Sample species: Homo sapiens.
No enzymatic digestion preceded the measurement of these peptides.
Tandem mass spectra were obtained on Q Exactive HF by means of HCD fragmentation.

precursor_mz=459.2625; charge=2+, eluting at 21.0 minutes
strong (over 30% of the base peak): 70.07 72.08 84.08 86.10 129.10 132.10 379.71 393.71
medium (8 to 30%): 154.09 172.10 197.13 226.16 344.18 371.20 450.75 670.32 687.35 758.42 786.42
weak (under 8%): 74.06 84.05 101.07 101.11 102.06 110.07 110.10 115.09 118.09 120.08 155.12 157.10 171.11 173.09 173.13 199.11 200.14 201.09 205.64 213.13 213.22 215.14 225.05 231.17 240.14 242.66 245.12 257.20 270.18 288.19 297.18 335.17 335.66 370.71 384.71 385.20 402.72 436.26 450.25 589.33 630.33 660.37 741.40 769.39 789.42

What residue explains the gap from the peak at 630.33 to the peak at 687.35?
Subtraction gives 57.02, which matches the residue mass of glycine (G) (57.02).

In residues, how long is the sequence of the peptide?
It has 8 residues.

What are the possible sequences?
1) KERESGVL (confidence 99%)

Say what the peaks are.
84.08 [Imm-K-NH3] | 132.10 [y1] | 393.71 [b7^2] | 72.08 [Imm-V] | 86.10 [Imm-L/I] | 786.42 [b7] | 687.35 [b6] | 450.75 [precursor-NH3^2] | 758.42 [a7] | 344.18 [b6^2] | 670.32 [b6-NH3] | 789.42 [y7] | 288.19 [y3] | 384.71 [b7-H2O^2] | 231.17 [y2] | 450.25 [precursor-H2O^2] | 335.66 [b6-NH3^2] | 769.39 [b7-NH3] | 660.37 [y6] | 385.20 [b7-NH3^2] | 270.18 [y3-H2O] | 102.06 [Imm-E] | 240.14 [b2-H2O] | 335.17 [b6-H2O^2] | 84.05 [Imm-E-H2O] | 101.11 [a1] | 630.33 [b5]